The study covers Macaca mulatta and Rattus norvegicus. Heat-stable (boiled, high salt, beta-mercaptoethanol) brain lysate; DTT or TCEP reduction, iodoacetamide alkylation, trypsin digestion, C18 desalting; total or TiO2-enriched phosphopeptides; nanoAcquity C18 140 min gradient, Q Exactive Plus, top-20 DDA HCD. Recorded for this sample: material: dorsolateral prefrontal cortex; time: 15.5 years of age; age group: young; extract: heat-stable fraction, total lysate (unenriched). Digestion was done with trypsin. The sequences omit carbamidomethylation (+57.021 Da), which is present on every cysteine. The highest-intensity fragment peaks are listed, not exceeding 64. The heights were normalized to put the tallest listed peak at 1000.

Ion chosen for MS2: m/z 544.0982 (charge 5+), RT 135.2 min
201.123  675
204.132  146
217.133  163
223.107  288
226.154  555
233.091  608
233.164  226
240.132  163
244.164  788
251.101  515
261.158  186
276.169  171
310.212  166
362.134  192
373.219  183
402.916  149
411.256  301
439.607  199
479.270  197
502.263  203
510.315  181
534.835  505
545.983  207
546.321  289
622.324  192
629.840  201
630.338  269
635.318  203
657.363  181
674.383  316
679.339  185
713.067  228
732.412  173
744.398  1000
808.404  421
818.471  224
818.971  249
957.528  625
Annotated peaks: 201.123 b2; 226.154 y2-H2O; 244.164 y2; 373.219 int PFK; 479.270 y9 2+; 502.263 int EPFK; 545.983 y15 3+; 546.321 y5; 674.383 y6; 713.067 y19 3+; 818.471 y15 2+; 818.971 y15 2+ iso1; 957.528 y9
Best match: SLYSEPFKEPPKVEKPSVQSSKPK (confidence 90%)
Formula: C124H198N30O38
Monoisotopic mass: 2715.4483 Da
Mass error: +2.3 ppm
Share of listed intensity explained: 40%
Bond coverage: 7 of 23
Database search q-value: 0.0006
From protein: Microtubule associated protein 6 (MAP6, A0A5F8AFI8)
Order taken from the database: S1-L2, Y3-E5, P6-E9, P10-K15, P16-V18, S20-K22, P23-K24